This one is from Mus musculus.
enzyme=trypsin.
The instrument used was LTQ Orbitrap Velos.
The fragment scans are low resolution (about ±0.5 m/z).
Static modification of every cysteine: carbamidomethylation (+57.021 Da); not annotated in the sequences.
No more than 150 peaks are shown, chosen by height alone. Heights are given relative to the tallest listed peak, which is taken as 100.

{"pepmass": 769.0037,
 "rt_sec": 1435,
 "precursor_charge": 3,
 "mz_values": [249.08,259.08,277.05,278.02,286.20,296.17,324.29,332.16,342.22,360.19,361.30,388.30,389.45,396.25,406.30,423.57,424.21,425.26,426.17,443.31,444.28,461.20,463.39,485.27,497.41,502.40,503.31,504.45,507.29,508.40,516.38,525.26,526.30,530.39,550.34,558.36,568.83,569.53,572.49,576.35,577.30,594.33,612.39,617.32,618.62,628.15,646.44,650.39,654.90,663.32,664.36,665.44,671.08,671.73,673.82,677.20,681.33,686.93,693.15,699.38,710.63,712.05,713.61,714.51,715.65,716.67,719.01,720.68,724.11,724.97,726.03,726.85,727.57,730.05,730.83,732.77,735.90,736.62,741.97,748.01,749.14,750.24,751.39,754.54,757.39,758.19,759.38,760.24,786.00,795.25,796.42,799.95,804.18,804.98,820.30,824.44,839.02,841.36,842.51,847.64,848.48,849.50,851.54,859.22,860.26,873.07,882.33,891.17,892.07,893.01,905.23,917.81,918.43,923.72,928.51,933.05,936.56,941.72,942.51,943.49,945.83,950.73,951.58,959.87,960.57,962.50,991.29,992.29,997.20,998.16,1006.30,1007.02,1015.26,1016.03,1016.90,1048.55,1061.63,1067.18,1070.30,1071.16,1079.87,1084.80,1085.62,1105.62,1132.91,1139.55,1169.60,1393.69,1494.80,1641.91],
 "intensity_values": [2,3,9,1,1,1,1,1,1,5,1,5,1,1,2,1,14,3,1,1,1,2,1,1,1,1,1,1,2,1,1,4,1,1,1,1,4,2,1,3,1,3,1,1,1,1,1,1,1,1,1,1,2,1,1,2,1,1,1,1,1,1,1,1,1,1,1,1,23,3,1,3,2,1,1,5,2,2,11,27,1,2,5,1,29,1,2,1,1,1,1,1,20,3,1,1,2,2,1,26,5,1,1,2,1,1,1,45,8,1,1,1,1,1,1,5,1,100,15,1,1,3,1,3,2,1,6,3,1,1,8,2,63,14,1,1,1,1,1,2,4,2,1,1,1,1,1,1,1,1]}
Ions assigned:
941.72  y16^2
1015.26  y17^2
891.17  y15^2
847.64  y14^2
724.11  y12^2
804.18  y13^2
424.21  b3
277.05  b2
388.30  y3
525.26  b4
1079.87  y18^2
568.83  y9^2
425.26  b3 M+1
576.35  b10-H2O^2
259.08  b2-H2O
507.29  b4-H2O
249.08  a2
859.22  b7
526.30  b4 M+1
860.26  b7 M+1
389.45  y3 M+1
Top candidate: M(ox)EFTSSCPNVSERNFDNVR - 99%
Formula: C94H145N29O35S2
Calculated mass: 2303.9899 Da
Matched intensity: 56%
Bond coverage: 9 of 18
Species: Mus musculus
Precursor neutral mass: 2303.989 Da
Residues whose order the peaks leave open: P8-V10, S11-D16, N17-R19